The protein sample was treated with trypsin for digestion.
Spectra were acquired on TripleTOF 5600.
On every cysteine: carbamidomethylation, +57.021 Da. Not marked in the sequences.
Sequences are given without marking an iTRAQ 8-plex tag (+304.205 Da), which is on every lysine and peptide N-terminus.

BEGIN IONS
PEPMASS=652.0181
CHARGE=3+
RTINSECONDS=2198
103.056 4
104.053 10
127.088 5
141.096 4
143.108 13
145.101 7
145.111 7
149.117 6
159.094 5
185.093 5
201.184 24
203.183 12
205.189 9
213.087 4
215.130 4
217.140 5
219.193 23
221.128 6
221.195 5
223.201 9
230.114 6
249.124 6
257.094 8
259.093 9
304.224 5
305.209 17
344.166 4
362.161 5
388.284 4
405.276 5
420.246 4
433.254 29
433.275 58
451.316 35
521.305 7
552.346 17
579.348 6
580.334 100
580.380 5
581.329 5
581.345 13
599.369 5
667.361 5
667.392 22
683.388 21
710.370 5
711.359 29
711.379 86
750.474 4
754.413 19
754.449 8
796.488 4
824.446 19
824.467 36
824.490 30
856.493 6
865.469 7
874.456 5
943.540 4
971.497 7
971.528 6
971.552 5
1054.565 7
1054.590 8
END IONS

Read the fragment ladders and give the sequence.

The neutral mass calculated from the precursor m/z 652.0181 and charge 3+ is 1953.032 Da.

The y series is read from the C-terminus and starts from water plus a proton (19.018):
y1 451.316: +432.298 = K(+304.21)
y3 667.392: +216.076 = a gap that may be D + T, or E + S (this step gives no order)
y4 754.413: +87.021 = S
MH+ minus the last y ion: 1199.63 = a gap, left open

Take a proton (1.007) as the start and read the b series from the N-terminus:
b1 433.275: +432.268 = Q with the terminal +304.21
b2 580.334: +147.059 = F
b3 711.379: +131.045 = M
b4 824.467: +113.088 = L/I
b5 971.528: +147.061 = F

The complement of y 754.413 lies 229.11 from b 971.528: a gap that may be Q + T (this step gives no order)

From these steps alone: QFMLF[229.11]S[216.076]K. L is written for L/I.

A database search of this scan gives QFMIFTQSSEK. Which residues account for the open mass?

- TQ: calculated 229.106, observed 229.11
- SE: calculated 216.075, observed 216.076
Whole peptide: calculated 1953.049 Da, measured 1953.032.

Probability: 0.99
Fragment annotation: y1 = 451.316, y3 = 667.392, y4 = 754.413, b1 = 433.275, b2 = 580.334, b3 = 711.379, b4 = 824.467, b5 = 971.528, y5-NH3 = 865.469, b6-H2O = 1054.565, a1 = 405.276, a2 = 552.346, a3 = 683.388, a5 = 943.540, internal FT-CO = 221.128, internal TQ = 230.114, internal FT = 249.124, imm M = 104.053